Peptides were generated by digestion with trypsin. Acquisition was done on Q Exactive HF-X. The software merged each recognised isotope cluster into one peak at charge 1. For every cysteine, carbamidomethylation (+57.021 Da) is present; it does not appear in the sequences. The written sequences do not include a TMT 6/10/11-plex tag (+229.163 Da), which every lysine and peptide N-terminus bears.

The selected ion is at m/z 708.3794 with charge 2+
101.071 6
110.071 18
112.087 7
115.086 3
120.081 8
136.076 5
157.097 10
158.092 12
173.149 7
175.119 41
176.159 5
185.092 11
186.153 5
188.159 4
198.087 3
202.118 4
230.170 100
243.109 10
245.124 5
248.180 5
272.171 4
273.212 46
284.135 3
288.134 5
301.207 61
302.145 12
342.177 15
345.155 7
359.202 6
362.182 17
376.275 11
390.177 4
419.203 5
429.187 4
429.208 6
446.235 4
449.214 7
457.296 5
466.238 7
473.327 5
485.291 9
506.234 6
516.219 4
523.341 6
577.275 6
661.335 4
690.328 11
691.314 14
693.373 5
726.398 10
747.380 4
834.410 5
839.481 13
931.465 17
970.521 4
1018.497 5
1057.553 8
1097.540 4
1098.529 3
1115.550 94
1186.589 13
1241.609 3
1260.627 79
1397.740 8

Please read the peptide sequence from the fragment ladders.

Converting the precursor at m/z 708.3794 (2+) to neutral mass gives 1414.744 Da.

With water plus a proton (19.018) as the starting point, the y ladder from the C-terminus reads:
y1 175.119: +156.101 = R
y3 359.202: +184.083 = possibly P + S
y4 446.235: +87.033 = S
y5 577.275: +131.040 = M
y7 747.380: +170.105 = possibly A + V, or G + L/I
y8 834.410: +87.030 = S
y9 931.465: +97.055 = P
y10 1018.497: +87.032 = S
y11 1115.550: +97.053 = P
Final y -> MH+: 300.20 = A with the terminal +229.16

Start at 1.007 (a proton) and follow the b series from the N-terminus:
b1 301.207: +300.200 = A with the terminal +229.16
b3 485.291: +184.084 = possibly P + S
b ion 726.398: +241.107 = a gap that this step does not resolve
b ion 839.481: +113.083 = L/I
b ion 970.521: +131.040 = M
b ion 1057.553: +87.032 = S
The last b ion falls 340.19 short of MH+ minus water, which corresponds to a gap that this step does not resolve

Across the two ladders, b 726.398 to the complement of y 747.380: 57.02 = G

Result: APSPSGLMS[184.083 Da]R, incomplete where a mass is shown. L is written for L/I.

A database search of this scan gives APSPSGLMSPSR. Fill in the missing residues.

- PS: calculated 184.085, observed 184.083
Total: 1414.744 Da calculated, 1414.744 Da from the precursor.

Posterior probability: 0.99
Assigned peaks:
* 112.09 = immonium R-NH3
* 157.10 = int PS-CO
* 158.09 = y1-NH3
* 175.12 = y1
* 185.09 = int PS
* 230.17 = intact tag
* 245.12 = y2-NH3
* 273.21 = a1
* 301.21 = b1
* 342.18 = y3-NH3
* 359.20 = y3
* 429.21 = y4-NH3
* 446.24 = y4
* 457.30 = a3
* 466.24 = y9 2+
* 485.29 = b3
* 577.28 = y5
* 726.40 = b6
* 747.38 = y7
* 834.41 = y8
* 839.48 = b7
* 931.47 = y9
* 970.52 = b8
* 1018.50 = y10
* 1057.55 = b9
* 1097.54 = y11-H2O
* 1098.53 = y11-NH3
* 1115.55 = y11